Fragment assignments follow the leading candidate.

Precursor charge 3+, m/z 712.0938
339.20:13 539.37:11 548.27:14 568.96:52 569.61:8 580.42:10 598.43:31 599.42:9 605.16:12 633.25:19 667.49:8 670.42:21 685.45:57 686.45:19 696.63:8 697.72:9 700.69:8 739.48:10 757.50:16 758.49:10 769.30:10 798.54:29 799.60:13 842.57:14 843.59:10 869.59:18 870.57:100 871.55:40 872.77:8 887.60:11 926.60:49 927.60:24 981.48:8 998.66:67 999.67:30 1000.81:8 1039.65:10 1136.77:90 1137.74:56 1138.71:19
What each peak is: 539.37 b5-H2O or b10-H2O++, 548.27 b10++, 568.96 y11++, 580.42 y5-H2O, 598.43 y5, 599.42 y5 13C, 605.16 b11++, 633.25 y12++ or b12++, 667.49 y6-H2O, 670.42 b6, 685.45 y6, 686.45 y6 13C, 739.48 b7-H2O, 757.50 b7, 758.49 b7 13C, 769.30 b15++, 798.54 y7, 799.60 y7 13C, 842.57 a8, 869.59 y8, 870.57 b8, 871.55 b8 13C, 926.60 y9, 927.60 y9 13C, 998.66 b9, 999.67 b9 13C, 1039.65 y10, 1136.77 y11, 1137.74 y11 13C
Assignment: RTPTTLSIKPLGAISPVLNR (0.99)
Mods: none
Elemental formula: C95H168N28O27
Precursor error: -1.8 ppm
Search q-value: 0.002
Source protein: PDZ domain-containing protein 8 (Pdzd8, B9EJ80)
Location: 518-537
Residues the ladder does not order: R1-L6, P16-R20

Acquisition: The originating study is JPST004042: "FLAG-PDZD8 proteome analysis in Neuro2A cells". The sample originates from Mus musculus. Sample conditions: strain: Neuro2A; material: cells; extract: anti-FLAG immunoprecipitate, SDS-PAGE separated. Protein cleavage by trypsin. Acquisition was done on LTQ Orbitrap. Expect fragment mass errors of up to 0.5 m/z.